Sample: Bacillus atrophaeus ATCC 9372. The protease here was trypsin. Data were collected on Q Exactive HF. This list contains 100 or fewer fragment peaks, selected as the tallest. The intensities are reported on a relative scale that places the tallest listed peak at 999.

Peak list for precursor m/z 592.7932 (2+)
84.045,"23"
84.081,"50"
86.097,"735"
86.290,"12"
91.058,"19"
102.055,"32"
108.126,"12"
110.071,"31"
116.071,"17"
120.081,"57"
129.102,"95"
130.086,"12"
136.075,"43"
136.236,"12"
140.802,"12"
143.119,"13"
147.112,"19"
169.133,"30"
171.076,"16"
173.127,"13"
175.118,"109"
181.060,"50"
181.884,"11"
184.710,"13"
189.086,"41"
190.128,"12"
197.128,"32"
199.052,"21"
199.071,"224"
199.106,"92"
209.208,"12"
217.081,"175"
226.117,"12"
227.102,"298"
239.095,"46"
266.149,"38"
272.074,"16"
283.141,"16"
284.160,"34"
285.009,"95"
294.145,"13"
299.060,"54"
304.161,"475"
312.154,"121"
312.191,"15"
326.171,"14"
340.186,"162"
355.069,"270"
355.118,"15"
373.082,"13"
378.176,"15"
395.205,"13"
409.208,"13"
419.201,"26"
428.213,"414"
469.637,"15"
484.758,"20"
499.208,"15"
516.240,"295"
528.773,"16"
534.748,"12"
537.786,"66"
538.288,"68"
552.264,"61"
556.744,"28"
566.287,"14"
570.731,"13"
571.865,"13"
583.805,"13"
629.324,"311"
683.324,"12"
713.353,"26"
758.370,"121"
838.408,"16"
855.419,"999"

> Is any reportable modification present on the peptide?
Modifications to report: none.

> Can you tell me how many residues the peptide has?
Its length is 10 residues.

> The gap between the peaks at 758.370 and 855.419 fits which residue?
The gap comes to 97.049. The residue that fits is proline (P), residue mass 97.053.

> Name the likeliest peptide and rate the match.
ESIPELPDER
Match confidence: 0.99

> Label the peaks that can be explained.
{"immonium E-H2O": 84.05, "immonium L/I": 86.10, "a1+": 102.06, "y1+": 175.12, "a2+": 189.09, "b2-H2O+": 199.07, "int. PE-CO": 199.11, "b2+": 217.08, "int. PE": 227.10, "y2+": 304.16, "b3-H2O+": 312.15, "int. LPD": 326.17, "int. IPE": 340.19, "b4-H2O+": 409.21, "y7++": 428.21, "y8++": 484.76, "y4+": 516.24, "int. PELPD": 552.26, "y5+": 629.32, "y6+": 758.37, "y7+": 855.42}

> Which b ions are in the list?
b2.

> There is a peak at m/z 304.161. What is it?
What appears at m/z 304.161 is y2+, namely the last 2 residues (ER), charge 1+.

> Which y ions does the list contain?
y1, y2, y4, y5, y6, y7 and y8.

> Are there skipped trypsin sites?
Missed sites: 0.